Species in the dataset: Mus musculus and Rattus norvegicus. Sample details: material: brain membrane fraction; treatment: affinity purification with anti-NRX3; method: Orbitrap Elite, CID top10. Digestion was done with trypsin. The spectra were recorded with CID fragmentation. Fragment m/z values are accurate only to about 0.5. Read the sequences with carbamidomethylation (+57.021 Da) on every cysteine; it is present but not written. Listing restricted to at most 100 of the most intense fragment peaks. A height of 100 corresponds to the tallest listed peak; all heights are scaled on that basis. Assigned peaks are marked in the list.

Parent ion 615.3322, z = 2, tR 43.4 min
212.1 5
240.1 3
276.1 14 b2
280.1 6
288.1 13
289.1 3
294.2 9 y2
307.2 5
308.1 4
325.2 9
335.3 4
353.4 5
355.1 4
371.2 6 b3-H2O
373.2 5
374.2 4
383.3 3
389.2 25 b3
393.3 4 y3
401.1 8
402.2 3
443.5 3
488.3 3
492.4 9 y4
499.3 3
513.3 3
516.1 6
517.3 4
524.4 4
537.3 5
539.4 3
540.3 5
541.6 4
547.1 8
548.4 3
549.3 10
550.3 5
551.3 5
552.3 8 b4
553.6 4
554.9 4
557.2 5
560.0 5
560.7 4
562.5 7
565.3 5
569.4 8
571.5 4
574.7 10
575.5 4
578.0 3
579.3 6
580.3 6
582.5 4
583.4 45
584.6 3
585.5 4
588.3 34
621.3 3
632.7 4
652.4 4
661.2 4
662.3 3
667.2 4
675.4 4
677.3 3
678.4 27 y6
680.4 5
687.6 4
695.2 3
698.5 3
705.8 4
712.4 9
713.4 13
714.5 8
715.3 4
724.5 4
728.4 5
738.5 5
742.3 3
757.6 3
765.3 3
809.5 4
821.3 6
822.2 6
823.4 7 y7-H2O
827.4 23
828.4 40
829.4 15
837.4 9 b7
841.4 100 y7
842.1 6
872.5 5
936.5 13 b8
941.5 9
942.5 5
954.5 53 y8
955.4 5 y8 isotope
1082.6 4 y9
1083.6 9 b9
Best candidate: M[Oxidation]KIYGEVVFK 99%
Modifications: oxidation on M1 | Elemental formula: C58H92N12O15S | Monoisotopic mass: 1228.6526 Da | Precursor neutral mass: 1228.650 Da